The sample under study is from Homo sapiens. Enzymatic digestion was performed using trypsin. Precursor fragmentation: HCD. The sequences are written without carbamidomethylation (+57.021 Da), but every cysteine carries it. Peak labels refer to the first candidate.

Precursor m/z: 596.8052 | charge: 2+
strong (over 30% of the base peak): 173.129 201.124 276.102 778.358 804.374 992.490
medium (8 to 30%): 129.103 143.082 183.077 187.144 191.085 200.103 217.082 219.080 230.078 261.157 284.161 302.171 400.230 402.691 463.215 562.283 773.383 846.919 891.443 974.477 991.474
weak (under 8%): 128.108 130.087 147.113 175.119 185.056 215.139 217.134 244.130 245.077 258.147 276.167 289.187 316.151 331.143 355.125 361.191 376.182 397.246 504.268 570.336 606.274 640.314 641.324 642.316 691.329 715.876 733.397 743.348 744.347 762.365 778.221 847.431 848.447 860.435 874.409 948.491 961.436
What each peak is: 147.113 (y_1); 261.157 (y_2); 376.182 (y_3); 463.215 (y_4); 562.283 (y_5); 691.329 (y_6); 778.358 (y_7); 891.443 (y_8); 992.490 (y_9); 201.124 (b_2); 302.171 (b_3); 129.103 (y_1-H2O); 130.087 (y_1-NH3); 244.130 (y_2-NH3); 874.409 (y_8-NH3); 974.477 (y_9-H2O); 284.161 (b_3-H2O); 397.246 (b_4-H2O); 173.129 (a_2); 187.144 (internal TI-CO); 215.139 (internal TI); 217.082 (internal SQ(deam)); 230.078 (internal DN); 316.151 (internal SQ(deam)V)
Shortlist:
1. TVTISQ(deam)VSDNK, 0.99
Chemical formula: C49H85N13O21
Precursor error: -2.1 ppm
Matched intensity: 59%
Backbone bonds with an ion: 9 of 10
From protein: SH3 domain-containing kinase-binding protein 1 (SH3KBP1, Q96B97)
Location: 536-546
Protein's organism: Homo sapiens
Observed mass: 1191.596 Da
Order taken from the database: T1-V2